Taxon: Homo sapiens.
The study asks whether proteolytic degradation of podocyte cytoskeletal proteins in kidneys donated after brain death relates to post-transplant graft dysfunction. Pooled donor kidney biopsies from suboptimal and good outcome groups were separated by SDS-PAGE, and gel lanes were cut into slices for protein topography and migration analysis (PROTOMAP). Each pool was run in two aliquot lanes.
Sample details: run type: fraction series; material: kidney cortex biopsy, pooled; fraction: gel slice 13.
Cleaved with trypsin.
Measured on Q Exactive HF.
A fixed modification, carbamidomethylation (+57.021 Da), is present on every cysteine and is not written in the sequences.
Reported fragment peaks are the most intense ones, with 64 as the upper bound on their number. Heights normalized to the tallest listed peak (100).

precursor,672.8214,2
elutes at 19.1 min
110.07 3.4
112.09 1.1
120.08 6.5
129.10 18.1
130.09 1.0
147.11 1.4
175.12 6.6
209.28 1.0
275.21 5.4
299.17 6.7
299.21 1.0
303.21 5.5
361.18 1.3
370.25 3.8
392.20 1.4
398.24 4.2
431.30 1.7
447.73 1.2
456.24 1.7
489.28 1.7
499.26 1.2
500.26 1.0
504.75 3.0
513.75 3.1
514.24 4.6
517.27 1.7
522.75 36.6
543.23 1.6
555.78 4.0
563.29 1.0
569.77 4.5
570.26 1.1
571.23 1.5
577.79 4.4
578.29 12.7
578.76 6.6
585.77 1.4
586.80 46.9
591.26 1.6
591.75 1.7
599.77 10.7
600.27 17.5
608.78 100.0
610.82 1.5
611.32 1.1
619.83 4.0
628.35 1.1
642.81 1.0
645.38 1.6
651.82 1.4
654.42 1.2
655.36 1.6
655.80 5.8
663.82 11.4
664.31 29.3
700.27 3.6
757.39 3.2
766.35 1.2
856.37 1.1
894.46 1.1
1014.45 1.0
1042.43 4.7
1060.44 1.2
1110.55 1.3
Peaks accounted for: 110.07 imm H | 112.09 imm R-NH3 | 120.08 imm F | 129.10 y_1-H2O | 130.09 y_1-NH3 | 147.11 y_1 | 303.21 y_2 | 447.73 y_7-NH3^2 | 456.24 y_7^2 | 489.28 y_4 | 504.75 y_8-NH3^2 | 543.23 a_5 | 571.23 b_5 | 577.79 y_9-H2O^2 | 578.29 y_9-NH3^2 | 586.80 y_9^2 | 591.26 b_10-NH3^2 | 599.77 b_10^2 | 628.35 y_5-NH3 | 645.38 y_5 | 663.82 p-H2O^2 | 664.31 p-NH3^2 | 700.27 b_6 | 757.39 y_6-NH3 | 856.37 b_7 | 894.46 y_7-NH3 | 1042.43 b_9
Plausible peptides: {"GDFNHERGERK": "firm"}
Modified residues: none
Molecular formula: C55H85N21O19
Theoretical neutral mass: 1343.6331 Da
Error: -3.6 ppm
Share of listed intensity explained: 43%
Bond coverage: 7 of 10
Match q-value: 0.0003
Protein match: Sodium/potassium-transporting ATPase subunit beta-1 (ATP1B1, P05026)
Species: Homo sapiens
Observed mass: 1343.628 Da